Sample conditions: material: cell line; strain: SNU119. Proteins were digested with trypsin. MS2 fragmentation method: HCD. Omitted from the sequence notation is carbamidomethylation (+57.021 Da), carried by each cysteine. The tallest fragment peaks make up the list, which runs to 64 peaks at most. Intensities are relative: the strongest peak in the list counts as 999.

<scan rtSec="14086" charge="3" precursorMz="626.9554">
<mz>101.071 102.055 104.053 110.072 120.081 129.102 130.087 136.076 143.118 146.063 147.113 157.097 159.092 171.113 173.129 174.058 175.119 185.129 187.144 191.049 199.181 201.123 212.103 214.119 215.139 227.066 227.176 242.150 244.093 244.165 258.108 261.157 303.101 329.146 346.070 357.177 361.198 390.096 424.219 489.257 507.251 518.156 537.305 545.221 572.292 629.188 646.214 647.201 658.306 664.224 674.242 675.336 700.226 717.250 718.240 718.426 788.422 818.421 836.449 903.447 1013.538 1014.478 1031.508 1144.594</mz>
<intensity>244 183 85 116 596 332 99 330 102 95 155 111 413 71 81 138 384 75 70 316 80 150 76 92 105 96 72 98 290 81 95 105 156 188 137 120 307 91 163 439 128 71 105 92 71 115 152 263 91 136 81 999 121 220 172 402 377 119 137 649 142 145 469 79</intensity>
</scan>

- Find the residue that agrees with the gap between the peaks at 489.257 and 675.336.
  The gap comes to 186.079. The residue that fits is tryptophan (W), residue mass 186.079.

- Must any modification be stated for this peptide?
  Yes, modified as follows: carbamylation on the N-terminus and oxidation on M1.

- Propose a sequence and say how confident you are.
  [+43.0058]-M[+15.9949]TDQEAIQDLWQWR (prob. 99%)

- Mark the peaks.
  {"y1": 175.119, "y2": 361.198, "y3": 489.257, "y4": 675.336, "y5": 788.422, "y6": 903.447, "y7": 1031.508, "y8": 1144.594, "b1": 191.049, "b5": 664.224, "y4-NH3": 658.306, "y7-NH3": 1014.478, "y7-H2O++": 507.251, "b4-NH3": 518.156, "b5-H2O": 646.214, "b5-NH3": 647.201, "b6-H2O": 717.250, "b6-NH3": 718.240, "internal AI": 185.129, "internal IQ": 242.150, "internal DQ": 244.093, "internal QE": 258.108, "internal QEA": 329.146, "internal IQD": 357.177, "immonium Q": 101.071, "immonium E": 102.055, "immonium M": 104.053, "immonium W": 159.092}

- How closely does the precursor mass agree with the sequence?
  Computed m/z 626.9528, giving +4.1 ppm error.